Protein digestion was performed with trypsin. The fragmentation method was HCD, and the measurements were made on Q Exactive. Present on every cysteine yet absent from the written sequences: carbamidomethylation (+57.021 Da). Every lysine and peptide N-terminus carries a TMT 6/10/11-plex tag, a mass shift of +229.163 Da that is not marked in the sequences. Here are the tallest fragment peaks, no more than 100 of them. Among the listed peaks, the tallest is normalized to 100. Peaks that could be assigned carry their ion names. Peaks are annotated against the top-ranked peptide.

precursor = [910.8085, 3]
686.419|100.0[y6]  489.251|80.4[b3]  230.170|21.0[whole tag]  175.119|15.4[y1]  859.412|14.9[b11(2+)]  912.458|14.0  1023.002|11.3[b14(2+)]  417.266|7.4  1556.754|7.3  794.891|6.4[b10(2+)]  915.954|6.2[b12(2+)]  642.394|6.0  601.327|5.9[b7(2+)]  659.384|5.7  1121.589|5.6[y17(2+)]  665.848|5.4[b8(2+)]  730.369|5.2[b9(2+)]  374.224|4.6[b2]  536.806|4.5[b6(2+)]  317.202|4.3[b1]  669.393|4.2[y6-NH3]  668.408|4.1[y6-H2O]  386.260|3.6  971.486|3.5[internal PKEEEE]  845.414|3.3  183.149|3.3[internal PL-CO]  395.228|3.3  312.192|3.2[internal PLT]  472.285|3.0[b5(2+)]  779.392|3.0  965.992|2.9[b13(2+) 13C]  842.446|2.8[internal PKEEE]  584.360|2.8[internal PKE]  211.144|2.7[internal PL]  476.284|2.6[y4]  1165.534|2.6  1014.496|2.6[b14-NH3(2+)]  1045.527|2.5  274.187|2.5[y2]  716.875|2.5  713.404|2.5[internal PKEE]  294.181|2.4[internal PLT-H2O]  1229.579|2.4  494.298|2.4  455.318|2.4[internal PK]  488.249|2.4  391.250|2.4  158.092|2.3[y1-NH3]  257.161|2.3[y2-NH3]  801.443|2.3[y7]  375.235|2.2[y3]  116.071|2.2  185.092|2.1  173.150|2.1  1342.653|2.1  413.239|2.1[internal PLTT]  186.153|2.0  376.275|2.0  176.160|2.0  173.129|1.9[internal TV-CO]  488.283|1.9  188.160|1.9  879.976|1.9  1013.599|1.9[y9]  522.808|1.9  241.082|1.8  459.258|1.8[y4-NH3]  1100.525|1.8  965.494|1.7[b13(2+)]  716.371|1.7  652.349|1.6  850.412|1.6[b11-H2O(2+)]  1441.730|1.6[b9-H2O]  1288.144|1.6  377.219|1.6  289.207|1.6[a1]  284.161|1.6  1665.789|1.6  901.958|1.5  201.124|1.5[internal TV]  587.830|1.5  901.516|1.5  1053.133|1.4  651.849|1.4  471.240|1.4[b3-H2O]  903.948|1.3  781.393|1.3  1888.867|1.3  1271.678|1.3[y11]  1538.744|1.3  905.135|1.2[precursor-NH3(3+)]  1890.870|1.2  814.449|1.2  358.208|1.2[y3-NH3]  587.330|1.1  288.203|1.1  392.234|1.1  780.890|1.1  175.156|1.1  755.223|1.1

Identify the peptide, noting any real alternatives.
1) SGDPKEEEEEELVDPLTTVR (confidence 99%)

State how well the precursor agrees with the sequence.
The mass error is +0.9 ppm, as the calculated m/z is 910.8077.